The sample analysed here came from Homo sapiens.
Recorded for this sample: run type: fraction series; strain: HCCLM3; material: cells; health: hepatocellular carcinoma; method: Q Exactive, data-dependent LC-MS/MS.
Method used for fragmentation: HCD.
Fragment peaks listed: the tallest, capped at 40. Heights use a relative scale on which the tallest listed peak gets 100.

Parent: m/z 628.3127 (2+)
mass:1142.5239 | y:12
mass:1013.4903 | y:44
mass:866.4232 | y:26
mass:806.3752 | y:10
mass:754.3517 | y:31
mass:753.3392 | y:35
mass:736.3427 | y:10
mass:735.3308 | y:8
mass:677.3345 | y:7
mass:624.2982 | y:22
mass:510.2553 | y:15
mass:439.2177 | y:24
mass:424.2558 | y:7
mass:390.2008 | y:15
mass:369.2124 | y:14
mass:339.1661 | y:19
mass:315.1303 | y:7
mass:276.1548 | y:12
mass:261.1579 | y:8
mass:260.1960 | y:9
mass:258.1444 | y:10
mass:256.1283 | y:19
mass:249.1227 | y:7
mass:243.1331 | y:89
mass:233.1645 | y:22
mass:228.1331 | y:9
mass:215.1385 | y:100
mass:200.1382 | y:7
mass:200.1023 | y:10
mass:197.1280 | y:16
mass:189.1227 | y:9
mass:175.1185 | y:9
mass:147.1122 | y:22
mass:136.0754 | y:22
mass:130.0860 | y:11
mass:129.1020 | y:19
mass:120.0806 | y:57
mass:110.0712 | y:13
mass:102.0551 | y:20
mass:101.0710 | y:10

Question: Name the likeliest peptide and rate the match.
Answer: IEFLENAYEK 0.99

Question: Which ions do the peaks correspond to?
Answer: 147.1122 (y1), 276.1548 (y2), 439.2177 (y3), 510.2553 (y4), 624.2982 (y5), 753.3392 (y6), 866.4232 (y7), 1013.4903 (y8), 1142.5239 (y9), 243.1331 (b2), 390.2008 (b3), 129.1020 (y1-H2O), 130.0860 (y1-NH3), 258.1444 (y2-H2O), 735.3308 (y6-H2O), 215.1385 (a2), 233.1645 (internal FL-CO), 261.1579 (internal FL), 315.1303 (internal ENA), 102.0551 (immonium E), 120.0806 (immonium F), 136.0754 (immonium Y)

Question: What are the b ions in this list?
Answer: b2 and b3.

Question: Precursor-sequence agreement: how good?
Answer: The expected m/z is 628.3139, making the error -1.9 ppm.

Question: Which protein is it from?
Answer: Lanosterol 14-alpha demethylase (CYP51A1, Q16850), residues 88 to 97.